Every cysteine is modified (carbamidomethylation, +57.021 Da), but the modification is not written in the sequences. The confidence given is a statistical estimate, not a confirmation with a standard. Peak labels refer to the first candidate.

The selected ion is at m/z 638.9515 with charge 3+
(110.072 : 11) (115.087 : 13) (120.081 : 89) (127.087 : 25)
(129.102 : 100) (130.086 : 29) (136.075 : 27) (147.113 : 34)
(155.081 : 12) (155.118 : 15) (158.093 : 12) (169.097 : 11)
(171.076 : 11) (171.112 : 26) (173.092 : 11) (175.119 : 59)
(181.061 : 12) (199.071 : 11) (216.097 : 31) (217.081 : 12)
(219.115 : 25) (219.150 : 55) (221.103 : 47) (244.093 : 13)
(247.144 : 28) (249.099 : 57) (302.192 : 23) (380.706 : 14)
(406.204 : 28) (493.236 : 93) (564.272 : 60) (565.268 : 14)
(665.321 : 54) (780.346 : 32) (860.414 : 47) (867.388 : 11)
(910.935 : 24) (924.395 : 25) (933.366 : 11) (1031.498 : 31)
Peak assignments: {"y1": 175.119, "y4": 406.204, "y5": 493.236, "y6": 564.272, "y7": 665.321, "y8": 780.346, "y10": 924.395, "b2": 247.144, "y1-17": 158.093, "a2": 219.150, "int(TA-18)": 155.081, "int(TA)": 173.092, "int(DT-18)": 199.071, "int(DT)": 217.081, "int(AGD)": 244.093, "imm. F": 120.081}
Putative peptide: FVSSNAAAAGDGSDTASSSGR
Confidence in the match: fairly confident
PTMs: none | Intensity explained: 48% | Bond coverage: 8 of 20 | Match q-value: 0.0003 | Source protein: Uncharacterized protein (PHATRDRAFT_48661, B7G814) | Species: Phaeodactylum tricornutum | Residues the ladder does not order: F1-V2, S3-D11, G12-S13, S18-G20

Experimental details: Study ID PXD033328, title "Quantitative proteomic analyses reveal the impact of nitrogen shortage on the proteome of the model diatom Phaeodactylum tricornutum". Sample species: Phaeodactylum tricornutum. Conditions of this sample: strain: Pt1 CCMP2561; material: cells; time: 7 days. enzyme=trypsin. Tandem mass spectra were obtained on Q Exactive HF by means of HCD fragmentation.